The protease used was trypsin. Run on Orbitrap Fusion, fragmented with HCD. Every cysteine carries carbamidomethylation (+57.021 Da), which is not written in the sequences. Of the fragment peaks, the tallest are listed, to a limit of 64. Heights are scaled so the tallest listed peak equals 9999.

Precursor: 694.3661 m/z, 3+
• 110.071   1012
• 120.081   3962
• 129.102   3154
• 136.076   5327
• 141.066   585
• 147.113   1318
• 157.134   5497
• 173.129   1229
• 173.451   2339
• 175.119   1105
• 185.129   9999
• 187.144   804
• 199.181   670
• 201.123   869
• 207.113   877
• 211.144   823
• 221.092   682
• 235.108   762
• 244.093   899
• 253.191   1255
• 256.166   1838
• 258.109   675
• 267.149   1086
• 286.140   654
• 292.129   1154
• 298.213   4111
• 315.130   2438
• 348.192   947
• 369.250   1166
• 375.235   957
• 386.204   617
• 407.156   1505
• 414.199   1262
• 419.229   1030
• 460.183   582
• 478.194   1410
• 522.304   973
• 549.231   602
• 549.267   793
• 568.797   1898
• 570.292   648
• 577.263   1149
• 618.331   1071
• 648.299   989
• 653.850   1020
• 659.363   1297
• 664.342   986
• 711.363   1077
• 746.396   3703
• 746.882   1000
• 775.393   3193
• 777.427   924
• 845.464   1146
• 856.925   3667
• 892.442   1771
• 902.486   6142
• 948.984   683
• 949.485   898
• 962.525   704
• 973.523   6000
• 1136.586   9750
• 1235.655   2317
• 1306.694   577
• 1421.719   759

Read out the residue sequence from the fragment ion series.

With m/z 694.3661 and charge 3+, the precursor has a neutral mass of 2080.076 Da.

Reading from the C-terminal end, the y series starts at water plus a proton (19.018):
y1 175.119: +156.101 = R
y3 375.235: +200.116 = a gap that fits L/I + S, or T + V (order open)
y4 522.304: +147.069 = F
y5 659.363: +137.059 = H
y6 746.396: +87.033 = S
y7 845.464: +99.068 = V
y8 902.486: +57.022 = G
y9 973.523: +71.037 = A
y10 1136.586: +163.063 = Y
y11 1235.655: +99.069 = V
y12 1306.694: +71.039 = A
y13 1421.719: +115.025 = D
What is left from the last y ion to MH+: 659.36 = a stretch of undetermined residues

b ions in order from the N-terminus, measured from a proton (1.007):
b2 185.129: +184.122 = a gap that fits A + L/I (order open)
b3 298.213: +113.084 = L/I
b4 369.250: +71.037 = A
b? 775.393: +406.143 = a stretch of undetermined residues

From b 369.250, y 1421.719 and the neutral mass: 291.12 = a gap that fits Q + Y (order open)

The steps fix (184.122 Da)LA(291.12 Da)DAVYAGVSHF(200.116 Da)R, where a mass stands for residues that they leave open. L = Leu or Ile.

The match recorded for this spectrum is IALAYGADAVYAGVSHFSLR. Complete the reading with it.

The gap of 184.122 is IA, calculated 184.121.
The gap of 291.12 is YGA, calculated 291.122.
The gap of 200.116 is SL, calculated 200.116.
Calculated mass 2080.074 Da; observed 2080.076 Da.

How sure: almost certain
Peak assignments: b2 185.13; y10 1136.59; y8 902.49; y9 973.52; a2 157.13; imm. Y 136.08; b3 298.21; imm. F 120.08; y6 746.40; y16^2 856.93; b8 775.39; int GADA 315.13; y11 1235.66; y10^2 568.80; int ALA 256.17; y17^2 892.44; int YGAD 407.16; y5 659.36; int SL-28 173.13; b4 369.25; int AYG 292.13; y7 845.46; y1 175.12; y13^2 711.36; y11^2 618.33; int ALAY 419.23; y12^2 653.85; imm. H 110.07; y14^2 746.88; y4 522.30; y3 375.24; int LAY 348.19; int GAD 244.09; y18^2 M+1 949.49; int AY-28 207.11; int SL 201.12; int AY 235.11; y13 1421.72; y18^2 948.98; int YG 221.09; int ADA 258.11; int DAV 286.14; y12 1306.69